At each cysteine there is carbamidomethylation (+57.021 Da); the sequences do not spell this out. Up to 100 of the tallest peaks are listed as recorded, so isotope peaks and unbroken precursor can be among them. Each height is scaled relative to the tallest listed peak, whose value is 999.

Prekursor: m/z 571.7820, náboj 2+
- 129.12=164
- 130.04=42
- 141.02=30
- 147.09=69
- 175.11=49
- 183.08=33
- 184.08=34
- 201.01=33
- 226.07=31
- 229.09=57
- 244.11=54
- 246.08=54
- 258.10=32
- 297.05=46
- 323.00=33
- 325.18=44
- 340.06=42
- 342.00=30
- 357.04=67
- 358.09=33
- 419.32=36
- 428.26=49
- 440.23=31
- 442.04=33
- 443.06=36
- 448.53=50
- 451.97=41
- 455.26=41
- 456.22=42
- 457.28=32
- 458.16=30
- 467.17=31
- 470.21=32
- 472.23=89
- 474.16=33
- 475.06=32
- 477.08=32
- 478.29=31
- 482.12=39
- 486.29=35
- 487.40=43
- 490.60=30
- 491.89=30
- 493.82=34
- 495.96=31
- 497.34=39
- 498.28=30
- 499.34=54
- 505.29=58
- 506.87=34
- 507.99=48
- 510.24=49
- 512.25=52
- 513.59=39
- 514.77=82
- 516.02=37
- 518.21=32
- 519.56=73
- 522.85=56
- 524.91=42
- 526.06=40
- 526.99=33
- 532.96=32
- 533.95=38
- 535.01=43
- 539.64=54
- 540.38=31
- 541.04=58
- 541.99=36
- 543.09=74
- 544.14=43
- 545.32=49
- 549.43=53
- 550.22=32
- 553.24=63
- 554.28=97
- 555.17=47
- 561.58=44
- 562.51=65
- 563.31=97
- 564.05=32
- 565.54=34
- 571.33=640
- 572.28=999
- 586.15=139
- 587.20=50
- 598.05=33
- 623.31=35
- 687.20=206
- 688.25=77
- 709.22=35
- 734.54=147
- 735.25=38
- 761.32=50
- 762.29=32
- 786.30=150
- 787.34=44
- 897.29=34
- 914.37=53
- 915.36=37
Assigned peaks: 175.11 (y1), 201.01 (a2), 229.09 (b2), 246.08 (y2), 340.06 (b3-NH3), 357.04 (b3), 456.22 (b4), 514.77 (y9^2), 562.51 (prec-H2O^2), 586.15 (y5), 587.20 (y5 isotope), 687.20 (y6), 688.25 (y6 isotope), 786.30 (y7), 787.34 (y7 isotope), 897.29 (b8), 914.37 (y8), 915.36 (y8 isotope)
Peptide call: NNQVTPNEAR (prob. 98%)
Molecular formula: C45H75N17O18; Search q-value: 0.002; Taxon: Exaiptasia diaphana; Neutral mass: 1141.549 Da

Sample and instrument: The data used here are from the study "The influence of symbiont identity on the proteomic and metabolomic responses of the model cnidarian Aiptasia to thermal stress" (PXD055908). Species: Exaiptasia diaphana. Conditions of this sample: material: host tissue fraction (symbionts removed). Protein digestion was performed with trypsin. Tandem mass spectra were obtained on Orbitrap Fusion Lumos by means of HCD fragmentation. Low-resolution MS/MS; allow 0.5 m/z on fragment masses.